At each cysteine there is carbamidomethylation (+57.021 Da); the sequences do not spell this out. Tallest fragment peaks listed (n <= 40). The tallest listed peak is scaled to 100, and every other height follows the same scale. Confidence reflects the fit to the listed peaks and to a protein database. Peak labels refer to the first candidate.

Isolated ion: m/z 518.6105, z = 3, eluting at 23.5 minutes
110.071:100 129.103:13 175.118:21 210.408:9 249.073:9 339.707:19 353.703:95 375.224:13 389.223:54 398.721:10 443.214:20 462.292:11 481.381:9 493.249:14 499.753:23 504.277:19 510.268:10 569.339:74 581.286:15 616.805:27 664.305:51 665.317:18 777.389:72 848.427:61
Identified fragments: {"immonium H": 110.071, "y1": 175.118, "b6++": 353.703, "b7++": 389.223, "y8++": 493.249, "y4": 504.277, "b5": 569.339, "y5": 664.305, "y6": 777.389, "y7": 848.427}
Interpretation: RVEIAHALCLSER (very strong)
Mods: only the fixed ones
Chemical formula: C65H112N22O20S
Mass error: -3.0 ppm
From protein: Homeobox protein Hox-B4 (HOXB4, P17483)
Location: 192-204

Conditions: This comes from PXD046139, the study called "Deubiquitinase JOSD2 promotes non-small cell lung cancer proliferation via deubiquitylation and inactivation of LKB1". In terms of species, the sample is from Homo sapiens. Recorded for this sample: material: cell lysate affinity pull-down. Enzyme: trypsin. Run on Q Exactive Plus, fragmented with HCD.